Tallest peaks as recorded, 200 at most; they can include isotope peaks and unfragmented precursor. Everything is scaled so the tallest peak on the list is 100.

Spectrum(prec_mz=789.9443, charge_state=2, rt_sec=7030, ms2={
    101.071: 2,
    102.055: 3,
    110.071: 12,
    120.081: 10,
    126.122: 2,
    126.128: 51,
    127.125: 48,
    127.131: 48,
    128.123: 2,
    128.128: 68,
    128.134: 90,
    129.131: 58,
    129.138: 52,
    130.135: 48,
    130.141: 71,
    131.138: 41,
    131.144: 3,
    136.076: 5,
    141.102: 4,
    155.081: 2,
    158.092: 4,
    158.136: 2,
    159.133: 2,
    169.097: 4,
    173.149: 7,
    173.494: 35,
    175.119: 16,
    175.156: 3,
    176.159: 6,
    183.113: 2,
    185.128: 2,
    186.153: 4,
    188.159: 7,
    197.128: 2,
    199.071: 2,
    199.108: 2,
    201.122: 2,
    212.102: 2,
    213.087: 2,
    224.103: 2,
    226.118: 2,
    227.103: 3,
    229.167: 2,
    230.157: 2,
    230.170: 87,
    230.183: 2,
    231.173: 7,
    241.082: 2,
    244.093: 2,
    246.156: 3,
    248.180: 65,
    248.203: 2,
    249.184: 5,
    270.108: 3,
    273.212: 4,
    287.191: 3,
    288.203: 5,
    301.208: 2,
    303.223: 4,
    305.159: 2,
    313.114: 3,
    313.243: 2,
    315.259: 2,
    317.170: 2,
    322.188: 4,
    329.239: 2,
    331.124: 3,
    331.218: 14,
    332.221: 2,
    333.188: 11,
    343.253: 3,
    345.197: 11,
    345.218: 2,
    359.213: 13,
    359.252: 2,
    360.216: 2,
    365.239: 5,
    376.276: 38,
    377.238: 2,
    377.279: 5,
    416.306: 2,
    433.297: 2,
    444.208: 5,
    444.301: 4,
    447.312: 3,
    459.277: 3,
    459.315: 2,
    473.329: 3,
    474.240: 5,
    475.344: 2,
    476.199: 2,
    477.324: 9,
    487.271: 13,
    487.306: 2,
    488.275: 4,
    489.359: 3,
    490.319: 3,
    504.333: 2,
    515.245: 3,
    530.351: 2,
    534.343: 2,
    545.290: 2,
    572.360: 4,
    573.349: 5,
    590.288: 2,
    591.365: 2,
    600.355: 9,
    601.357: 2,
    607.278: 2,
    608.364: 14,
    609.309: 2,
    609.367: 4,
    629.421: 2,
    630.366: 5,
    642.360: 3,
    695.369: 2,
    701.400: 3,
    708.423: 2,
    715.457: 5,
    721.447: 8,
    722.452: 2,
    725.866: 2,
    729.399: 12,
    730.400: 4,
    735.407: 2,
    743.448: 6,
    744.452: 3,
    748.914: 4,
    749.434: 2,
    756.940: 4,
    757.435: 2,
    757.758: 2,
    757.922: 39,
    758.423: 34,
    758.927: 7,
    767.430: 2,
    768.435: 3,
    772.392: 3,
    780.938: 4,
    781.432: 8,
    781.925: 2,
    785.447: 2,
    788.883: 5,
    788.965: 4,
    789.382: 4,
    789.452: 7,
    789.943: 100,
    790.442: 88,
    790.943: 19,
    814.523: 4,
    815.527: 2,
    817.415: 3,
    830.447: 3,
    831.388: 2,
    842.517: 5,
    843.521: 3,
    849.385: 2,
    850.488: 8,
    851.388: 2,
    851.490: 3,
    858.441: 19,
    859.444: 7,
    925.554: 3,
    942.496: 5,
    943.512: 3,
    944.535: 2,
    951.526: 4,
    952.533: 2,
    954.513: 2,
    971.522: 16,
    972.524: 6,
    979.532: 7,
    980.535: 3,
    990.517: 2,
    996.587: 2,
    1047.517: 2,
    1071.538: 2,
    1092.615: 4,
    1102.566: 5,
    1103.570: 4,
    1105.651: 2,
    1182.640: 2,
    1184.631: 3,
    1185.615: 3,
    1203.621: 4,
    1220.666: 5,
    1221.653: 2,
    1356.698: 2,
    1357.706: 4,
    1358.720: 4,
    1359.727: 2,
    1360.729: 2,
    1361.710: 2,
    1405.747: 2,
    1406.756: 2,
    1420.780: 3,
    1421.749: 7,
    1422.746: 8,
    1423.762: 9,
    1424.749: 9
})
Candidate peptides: {"[+229.1629]-EQLEEIMTK[+229.1629]": 0.99}
Modified residues: a TMT 6/10/11-plex tag on the N-terminus and a TMT 6/10/11-plex tag on K9
Precursor error: +0.0 ppm
Matched intensity: 65%
Bond coverage: 8 of 8
Matched peaks: 376.276 y1, 477.324 y2, 608.364 y3, 721.447 y4, 850.488 y5, 979.532 y6, 1092.615 y7, 1220.666 y8, 359.213 b1, 487.271 b2, 600.355 b3, 729.399 b4, 858.441 b5, 971.522 b6, 1102.566 b7, 1203.621 b8, 359.252 y1-NH3, 459.315 y2-H2O, 331.218 a1, 459.277 a2, 572.360 a3, 701.400 a4, 830.447 a5, 780.938 p-H2O++, 781.432 p-NH3++, 789.943 p++, 101.071 imm(Q), 102.055 imm(E), 230.170 tag ion, 126.122 reporter ion, 126.128 reporter ion, 127.125 reporter ion, 127.131 reporter ion, 128.123 reporter ion, 128.128 reporter ion, 128.134 reporter ion, 129.131 reporter ion, 129.138 reporter ion, 130.135 reporter ion, 130.141 reporter ion, 131.138 reporter ion, 131.144 reporter ion, 231.173 tag ion isotope, 332.221 a1 isotope, 360.216 b1 isotope, 377.279 y1 isotope, 488.275 b2 isotope, 601.357 b3 isotope, 609.367 y3 isotope, 722.452 y4 isotope, 730.400 b4 isotope, 790.442 p++ isotope, 790.943 p++ 2nd isotope, 851.490 y5 isotope, 859.444 b5 isotope, 972.524 b6 isotope, 980.535 y6 isotope, 1103.570 b7 isotope
Probable co-eluting peptide: [+229.1629]-TIEGIVM[+15.9949]AADSAR (2+, m/z 789.92): 175.119 y1, 246.156 y2, 333.188 y3, 444.301 b2, 573.349 b3, 590.288 y6, 630.366 b4, 743.448 b5, 842.517 b6

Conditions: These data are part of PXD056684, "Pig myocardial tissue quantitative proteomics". Sample organism: Sus scrofa domesticus. Recorded for this sample: strain: Large White; material: myocardial tissue. Digestion enzyme: trypsin. Fragmentation was carried out by HCD, with Orbitrap Fusion as the instrument.